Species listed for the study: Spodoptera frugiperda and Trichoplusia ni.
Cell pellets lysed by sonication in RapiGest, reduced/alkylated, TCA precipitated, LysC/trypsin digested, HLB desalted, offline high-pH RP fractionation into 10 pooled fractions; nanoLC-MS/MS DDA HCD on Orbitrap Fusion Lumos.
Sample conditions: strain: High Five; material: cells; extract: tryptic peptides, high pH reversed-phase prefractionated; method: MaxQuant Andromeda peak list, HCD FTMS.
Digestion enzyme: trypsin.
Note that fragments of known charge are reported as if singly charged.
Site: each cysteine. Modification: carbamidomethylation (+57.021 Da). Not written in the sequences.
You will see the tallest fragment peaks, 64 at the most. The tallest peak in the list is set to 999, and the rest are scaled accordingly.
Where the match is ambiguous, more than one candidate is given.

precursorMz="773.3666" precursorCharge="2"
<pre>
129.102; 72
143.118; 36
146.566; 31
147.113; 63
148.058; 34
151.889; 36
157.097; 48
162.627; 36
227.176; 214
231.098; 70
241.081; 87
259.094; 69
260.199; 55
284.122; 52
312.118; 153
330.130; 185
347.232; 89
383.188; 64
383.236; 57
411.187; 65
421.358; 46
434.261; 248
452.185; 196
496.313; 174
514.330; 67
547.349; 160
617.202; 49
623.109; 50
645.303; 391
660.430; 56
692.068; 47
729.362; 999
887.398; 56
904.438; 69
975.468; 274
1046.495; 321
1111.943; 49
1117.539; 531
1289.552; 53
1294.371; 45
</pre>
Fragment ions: 147.11: y1+ +K, 904.44: y7+, 975.47: y8+ +A, 1046.50: y9+ +A, 1117.54: y10+ +A, 259.09: b2+ +EE, 330.13: b3+ +A, 129.10: y1-H2O+, 887.40: y7-NH3+, 241.08: b2-H2O+, 312.12: b3-H2O+, 411.19: b4-H2O+, 231.10: a2+
Best match: EEAVAAAQELEEEK
Posterior probability: 0.99
Not ruled out: none in contention
Modified residues: none | Chemical formula: C64H104N16O28 | Monoisotopic mass: 1544.7206 Da | Precursor error: -1.3 ppm | Bond coverage: 7 of 13 | Taxon: Trichoplusia ni | Precursor neutral mass: 1544.719 Da